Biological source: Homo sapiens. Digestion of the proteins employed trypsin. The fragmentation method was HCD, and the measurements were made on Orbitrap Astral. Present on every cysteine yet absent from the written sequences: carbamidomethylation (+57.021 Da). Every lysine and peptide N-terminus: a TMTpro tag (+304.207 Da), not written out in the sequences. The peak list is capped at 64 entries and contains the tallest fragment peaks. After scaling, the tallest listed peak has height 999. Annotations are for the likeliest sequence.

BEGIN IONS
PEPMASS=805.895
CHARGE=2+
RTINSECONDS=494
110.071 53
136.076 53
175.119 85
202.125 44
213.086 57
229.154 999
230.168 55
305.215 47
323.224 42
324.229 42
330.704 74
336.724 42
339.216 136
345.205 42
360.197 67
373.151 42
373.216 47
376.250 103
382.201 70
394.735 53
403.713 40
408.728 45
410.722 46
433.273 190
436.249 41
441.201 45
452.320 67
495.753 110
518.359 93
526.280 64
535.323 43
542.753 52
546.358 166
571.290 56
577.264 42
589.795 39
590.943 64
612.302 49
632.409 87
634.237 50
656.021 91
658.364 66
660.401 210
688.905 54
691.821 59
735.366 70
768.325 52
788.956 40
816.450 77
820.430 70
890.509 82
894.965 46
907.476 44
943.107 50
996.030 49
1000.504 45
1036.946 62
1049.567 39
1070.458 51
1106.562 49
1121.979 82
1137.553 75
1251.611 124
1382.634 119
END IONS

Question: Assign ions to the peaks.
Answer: {"229.154": "y2", "360.197": "y3", "376.250": "b1", "433.273": "b2", "546.358": "b3", "660.401": "b4", "820.430": "b5", "1137.553": "b8", "1251.611": "b9", "1382.634": "b10", "518.359": "a3", "632.409": "a4", "305.215": "intact tag"}

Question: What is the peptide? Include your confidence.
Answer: AGLNCSTENMPI
Match probability: 0.99

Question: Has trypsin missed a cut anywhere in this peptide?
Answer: The peptide contains none.

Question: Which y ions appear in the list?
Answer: y2 and y3.

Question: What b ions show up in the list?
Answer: b1, b2, b3, b4, b5, b8, b9 and b10.